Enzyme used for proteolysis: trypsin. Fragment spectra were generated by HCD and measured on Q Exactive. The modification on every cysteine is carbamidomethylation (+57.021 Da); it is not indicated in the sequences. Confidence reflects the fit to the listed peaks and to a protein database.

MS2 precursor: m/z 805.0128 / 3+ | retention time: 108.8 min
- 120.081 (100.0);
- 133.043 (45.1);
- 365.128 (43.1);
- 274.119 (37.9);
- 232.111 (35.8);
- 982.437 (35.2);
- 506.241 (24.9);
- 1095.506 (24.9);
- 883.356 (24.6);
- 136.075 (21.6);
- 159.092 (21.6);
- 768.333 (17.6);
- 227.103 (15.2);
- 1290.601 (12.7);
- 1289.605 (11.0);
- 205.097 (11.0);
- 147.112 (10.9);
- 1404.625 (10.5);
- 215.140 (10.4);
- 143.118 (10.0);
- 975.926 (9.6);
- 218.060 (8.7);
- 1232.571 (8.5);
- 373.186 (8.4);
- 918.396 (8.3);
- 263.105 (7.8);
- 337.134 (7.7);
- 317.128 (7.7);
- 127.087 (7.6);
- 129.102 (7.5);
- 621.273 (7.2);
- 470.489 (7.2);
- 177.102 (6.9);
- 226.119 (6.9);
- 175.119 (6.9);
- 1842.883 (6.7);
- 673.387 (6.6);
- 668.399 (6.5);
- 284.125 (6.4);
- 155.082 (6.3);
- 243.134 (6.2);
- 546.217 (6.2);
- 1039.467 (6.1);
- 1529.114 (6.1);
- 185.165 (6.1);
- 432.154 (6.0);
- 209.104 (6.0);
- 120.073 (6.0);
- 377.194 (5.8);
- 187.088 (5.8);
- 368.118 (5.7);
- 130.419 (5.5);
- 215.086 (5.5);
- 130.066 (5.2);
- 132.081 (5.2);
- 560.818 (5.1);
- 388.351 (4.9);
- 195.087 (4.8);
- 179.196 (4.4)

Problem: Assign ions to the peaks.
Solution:
- 120.081: imm(F)
- 127.087: int GP-CO
- 133.043: imm(C(cam))
- 155.082: int GP
- 175.119: y1
- 177.102: a2
- 187.088: b2-H2O
- 195.087: int GH
- 205.097: b2
- 218.060: int GC
- 227.103: int PE
- 263.105: int FD
- 284.125: int GPE
- 317.128: int GCV
- 337.134: a3
- 365.128: b3
- 377.194: y3
- 432.154: int GCVD
- 506.241: y4
- 546.217: int PEFDG
- 621.273: y5
- 768.333: y6
- 883.356: y7
- 982.437: y8
- 1095.506: y9
- 1232.571: y10
- 1289.605: y11
- 1290.601: y11 M+1
- 1404.625: y12

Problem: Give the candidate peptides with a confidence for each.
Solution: FGCVDGPEFDGHLVDFDEAMR, probability 99%

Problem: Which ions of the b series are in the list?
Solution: b2 and b3.

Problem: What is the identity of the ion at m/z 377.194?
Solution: m/z 377.194 is due to y3, that is, the last 3 residues (AMR), charge 1+.

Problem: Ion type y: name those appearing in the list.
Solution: y1, y3, y4, y5, y6, y7, y8, y9, y10, y11 and y12.

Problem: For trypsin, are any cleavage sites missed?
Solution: No, none.